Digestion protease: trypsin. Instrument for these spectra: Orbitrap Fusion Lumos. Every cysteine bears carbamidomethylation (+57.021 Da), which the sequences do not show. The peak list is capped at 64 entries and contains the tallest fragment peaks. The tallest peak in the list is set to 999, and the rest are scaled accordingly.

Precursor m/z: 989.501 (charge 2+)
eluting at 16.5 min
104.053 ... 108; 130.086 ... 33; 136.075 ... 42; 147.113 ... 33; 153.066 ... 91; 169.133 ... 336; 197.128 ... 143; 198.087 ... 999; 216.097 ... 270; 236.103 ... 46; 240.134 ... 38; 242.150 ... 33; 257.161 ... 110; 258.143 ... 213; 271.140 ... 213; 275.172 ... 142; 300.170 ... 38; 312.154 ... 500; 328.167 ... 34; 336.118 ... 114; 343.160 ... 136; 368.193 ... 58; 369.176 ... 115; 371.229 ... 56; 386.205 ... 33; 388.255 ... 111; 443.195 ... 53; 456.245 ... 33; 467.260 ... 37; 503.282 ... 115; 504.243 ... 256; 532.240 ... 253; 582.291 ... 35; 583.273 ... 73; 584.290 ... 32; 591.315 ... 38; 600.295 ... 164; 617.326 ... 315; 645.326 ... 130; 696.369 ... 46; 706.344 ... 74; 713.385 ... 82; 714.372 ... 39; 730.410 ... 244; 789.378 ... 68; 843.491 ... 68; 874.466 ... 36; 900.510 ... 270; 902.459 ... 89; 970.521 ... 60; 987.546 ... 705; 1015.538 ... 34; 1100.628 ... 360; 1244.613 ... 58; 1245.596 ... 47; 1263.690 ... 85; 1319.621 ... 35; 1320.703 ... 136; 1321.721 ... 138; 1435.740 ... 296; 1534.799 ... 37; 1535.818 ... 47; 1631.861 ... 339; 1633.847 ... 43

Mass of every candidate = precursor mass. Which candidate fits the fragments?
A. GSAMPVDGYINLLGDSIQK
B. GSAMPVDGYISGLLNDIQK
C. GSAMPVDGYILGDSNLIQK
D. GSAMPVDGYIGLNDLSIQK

B; GSAMPVDGYISGLLNDIQK. Number of matched b and y ions: 11 for A, 16 for B, 12 for C and 11 for D.

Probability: 0.99
Peak assignments: 147.113 (y1); 275.172 (y2); 388.255 (y3); 503.282 (y4); 617.326 (y5); 730.410 (y6); 843.491 (y7); 900.510 (y8); 987.546 (y9); 1100.628 (y10); 1263.690 (y11); 1320.703 (y12); 1435.740 (y13); 1534.799 (y14); 1631.861 (y15); 216.097 (b3); 130.086 (y1-NH3); 257.161 (y2-H2O); 258.143 (y2-NH3); 371.229 (y3-NH3); 600.295 (y5-NH3); 713.385 (y6-NH3); 970.521 (y9-NH3); 198.087 (b3-H2O); 169.133 (int. PV-CO); 197.128 (int. PV); 242.150 (int. IQ); 312.154 (int. PVD); 328.167 (int. MPV); 336.118 (int. DGY); 343.160 (int. LND); 369.176 (int. PVDG); 443.195 (int. MPVD); 456.245 (int. LLND); 532.240 (int. PVDGY); 645.326 (int. PVDGYI); 104.053 (imm. M); 136.075 (imm. Y)